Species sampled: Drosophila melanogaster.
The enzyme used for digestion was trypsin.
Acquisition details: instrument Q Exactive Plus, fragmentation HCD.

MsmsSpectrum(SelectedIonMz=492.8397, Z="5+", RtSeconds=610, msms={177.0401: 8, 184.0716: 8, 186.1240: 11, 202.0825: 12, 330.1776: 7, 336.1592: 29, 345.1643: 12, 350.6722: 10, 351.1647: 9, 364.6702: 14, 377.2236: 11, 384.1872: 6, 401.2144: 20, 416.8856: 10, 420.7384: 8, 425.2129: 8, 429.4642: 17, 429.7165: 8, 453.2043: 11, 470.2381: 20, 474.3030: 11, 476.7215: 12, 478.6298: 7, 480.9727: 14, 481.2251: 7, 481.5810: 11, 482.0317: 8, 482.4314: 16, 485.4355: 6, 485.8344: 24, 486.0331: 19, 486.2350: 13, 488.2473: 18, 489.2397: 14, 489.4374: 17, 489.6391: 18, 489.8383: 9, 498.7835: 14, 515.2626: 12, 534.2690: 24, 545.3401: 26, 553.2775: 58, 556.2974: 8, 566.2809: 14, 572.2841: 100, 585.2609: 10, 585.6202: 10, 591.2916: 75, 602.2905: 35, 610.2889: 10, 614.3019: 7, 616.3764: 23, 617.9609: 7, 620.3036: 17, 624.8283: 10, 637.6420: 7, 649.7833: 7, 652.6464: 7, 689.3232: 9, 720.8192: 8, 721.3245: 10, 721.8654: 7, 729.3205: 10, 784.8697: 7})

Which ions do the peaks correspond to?
572.28 y19+++; 591.29 y20+++; 553.28 y18+++; 602.29 b6+; 336.16 b7-H2O++; 545.34 y6+; 534.27 y17+++; 616.38 y7+; 401.21 b4+; 470.24 b5-H2O+; 489.64 p-NH3^5 M+1; 488.25 b5+; 620.30 y21+++; 489.44 p-NH3^5; 489.24 p-H2O^5; 498.78 y11++; 364.67 b8-H2O++; 202.08 internal SN; 515.26 y16+++; 345.16 b7++; 481.58 y15+++; 186.12 internal GK; 377.22 y8++; 474.30 y5+; 585.26 b6-NH3+; 416.89 y13+++; 624.83 y13++; 689.32 b7+; 489.84 p-NH3^5 M+2; 420.74 y9++; 556.30 y12++; 184.07 internal SN-H2O; 330.18 b3+; 721.87 y15++; 384.19 b4-NH3+

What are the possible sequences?
- KSNASNSGGGGTGHHDGVSHAAAAGKK, probability 99%

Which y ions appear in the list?
y5, y6, y7, y8, y9, y11, y12, y13, y15, y16, y17, y18, y19, y20 and y21.

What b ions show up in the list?
b3, b4, b5, b6 and b7.

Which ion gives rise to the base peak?
Peak at m/z 572.2841, assigned y19+++: the last 19 residues (GGGTGHHDGVSHAAAAGKK), charge 3+.